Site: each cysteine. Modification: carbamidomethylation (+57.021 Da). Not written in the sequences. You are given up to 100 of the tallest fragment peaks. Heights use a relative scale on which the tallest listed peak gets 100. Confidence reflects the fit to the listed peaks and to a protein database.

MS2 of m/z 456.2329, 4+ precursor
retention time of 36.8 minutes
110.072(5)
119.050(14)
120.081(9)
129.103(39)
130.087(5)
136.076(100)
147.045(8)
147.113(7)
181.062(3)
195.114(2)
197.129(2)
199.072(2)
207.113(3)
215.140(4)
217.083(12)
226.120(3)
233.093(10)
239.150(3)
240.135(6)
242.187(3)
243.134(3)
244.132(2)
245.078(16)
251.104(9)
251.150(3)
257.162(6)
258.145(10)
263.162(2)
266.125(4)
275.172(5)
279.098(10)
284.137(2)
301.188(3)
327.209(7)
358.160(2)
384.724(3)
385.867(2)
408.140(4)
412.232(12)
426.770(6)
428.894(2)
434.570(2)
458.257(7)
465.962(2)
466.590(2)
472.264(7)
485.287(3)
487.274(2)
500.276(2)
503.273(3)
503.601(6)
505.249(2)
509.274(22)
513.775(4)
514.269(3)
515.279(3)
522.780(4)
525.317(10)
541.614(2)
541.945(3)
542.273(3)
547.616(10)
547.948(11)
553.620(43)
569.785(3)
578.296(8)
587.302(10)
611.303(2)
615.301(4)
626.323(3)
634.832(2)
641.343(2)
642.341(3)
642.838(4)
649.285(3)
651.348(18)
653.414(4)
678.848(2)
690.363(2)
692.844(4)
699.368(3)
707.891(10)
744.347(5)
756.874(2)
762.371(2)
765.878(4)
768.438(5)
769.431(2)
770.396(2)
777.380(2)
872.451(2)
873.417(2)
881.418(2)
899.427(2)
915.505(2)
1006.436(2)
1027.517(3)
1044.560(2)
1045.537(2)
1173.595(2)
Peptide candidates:
1. YDEIKEEFDKLHQK: 99%
Modifications: none | Elemental formula: C82H124N20O27 | Theoretical neutral mass: 1820.8945 Da | Explained intensity: 69% | Source protein: Holliday junction recognition protein (HJURP, Q8NCD3) | Location: 577-590 | Species: Homo sapiens | Observed mass: 1820.902 Da
Annotation: 136.076 = Y immonium | 553.620 = y13³⁺ | 129.103 = y1-H2O | 651.348 = y10²⁺ | 245.078 = int. DE | 217.083 = int. DE-CO | 412.232 = y3 | 707.891 = y11²⁺ | 587.302 = y9²⁺ | 525.317 = y4 | 279.098 = b2 | 258.145 = y2-NH3 | 251.104 = a2 | 120.081 = F immonium | 578.296 = y9-H2O²⁺ | 458.257 = y7²⁺ | 472.264 = y11³⁺ | 147.113 = y1 | 327.209 = y5²⁺ | 257.162 = y2-H2O | 275.172 = y2 | 130.087 = y1-NH3 | 768.438 = y6 | 110.072 = H immonium | 522.780 = y8²⁺ | 653.414 = y5 | 215.140 = int. EI-CO | 408.140 = b3 | 642.838 = y10-NH3²⁺ | 266.125 = int. HQ | 513.775 = y8-H2O²⁺ | 1027.517 = y8-NH3 | 515.279 = y12³⁺ | 384.724 = y6²⁺ | 642.341 = y10-H2O²⁺ | 514.269 = y8-NH3²⁺ | 243.134 = int. EI | 242.187 = int. IK | 251.150 = int. LH | 699.368 = y11-NH3²⁺ | 1173.595 = y9 | 434.570 = y10³⁺ | 1044.560 = y8 | 263.162 = y4²⁺ | 358.160 = int. DEI | 915.505 = y7 | 500.276 = int. EIKE | 244.132 = int. DK

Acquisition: Sampled organism(s): Homo sapiens. The peptides come from proteins digested with trypsin. Fragmentation method: HCD.